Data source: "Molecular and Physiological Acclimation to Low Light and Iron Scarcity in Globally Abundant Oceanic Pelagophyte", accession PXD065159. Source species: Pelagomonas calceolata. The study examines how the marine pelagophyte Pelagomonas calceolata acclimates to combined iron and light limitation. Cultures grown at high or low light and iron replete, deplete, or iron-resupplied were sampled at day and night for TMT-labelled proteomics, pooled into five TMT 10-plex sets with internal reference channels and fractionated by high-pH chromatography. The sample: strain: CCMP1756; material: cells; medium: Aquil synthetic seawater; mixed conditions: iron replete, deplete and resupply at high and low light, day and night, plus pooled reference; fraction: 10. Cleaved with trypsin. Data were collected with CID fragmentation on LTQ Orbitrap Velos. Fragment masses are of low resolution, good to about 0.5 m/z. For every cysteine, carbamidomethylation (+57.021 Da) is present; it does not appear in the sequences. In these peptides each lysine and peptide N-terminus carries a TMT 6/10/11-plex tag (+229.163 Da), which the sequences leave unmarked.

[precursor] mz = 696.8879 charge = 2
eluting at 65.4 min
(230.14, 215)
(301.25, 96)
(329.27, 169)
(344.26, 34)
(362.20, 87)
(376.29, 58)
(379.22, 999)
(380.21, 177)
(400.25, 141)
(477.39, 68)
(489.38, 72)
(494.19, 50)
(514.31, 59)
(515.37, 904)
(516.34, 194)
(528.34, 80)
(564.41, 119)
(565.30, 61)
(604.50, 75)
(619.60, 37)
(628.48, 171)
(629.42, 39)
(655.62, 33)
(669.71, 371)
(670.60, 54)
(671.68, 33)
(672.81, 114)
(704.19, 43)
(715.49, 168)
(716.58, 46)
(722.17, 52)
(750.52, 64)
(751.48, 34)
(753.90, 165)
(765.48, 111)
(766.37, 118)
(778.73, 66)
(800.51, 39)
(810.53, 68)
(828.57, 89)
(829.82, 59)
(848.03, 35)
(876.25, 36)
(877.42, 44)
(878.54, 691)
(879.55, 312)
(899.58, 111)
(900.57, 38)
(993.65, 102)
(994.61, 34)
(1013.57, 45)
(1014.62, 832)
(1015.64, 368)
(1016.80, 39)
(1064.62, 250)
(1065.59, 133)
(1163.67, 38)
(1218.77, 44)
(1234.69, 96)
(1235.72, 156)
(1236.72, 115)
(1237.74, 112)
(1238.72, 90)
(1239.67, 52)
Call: VADISLADFGR (99%)
Modified residues: only the fixed ones; Chemical formula: C59[13C]4H102N15[15N]O19; Theoretical neutral mass: 1391.7612 Da; Error: +0.1 ppm; Backbone bonds with an ion: 9 of 10; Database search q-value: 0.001; Measured neutral mass: 1391.761 Da
Fragment assignments: y3 at 379.22 | y4 at 494.19 | y7 at 765.48 | y8 at 878.54 | y9 at 993.65 | y10 at 1064.62 | b1 at 329.27 | b2 at 400.25 | b3 at 515.37 | b4 at 628.48 | b5 at 715.49 | b6 at 828.57 | b7 at 899.58 | b8 at 1014.62 | b10 at 1218.77 | y3-NH3 at 362.20 | b6-H2O at 810.53 | a1 at 301.25 | y3 isotope at 380.21 | b3 isotope at 516.34 | b4 isotope at 629.42 | b5 isotope at 716.58 | y8 isotope at 879.55 | b7 isotope at 900.57 | y9 isotope at 994.61 | b8 isotope at 1015.64 | y10 isotope at 1065.59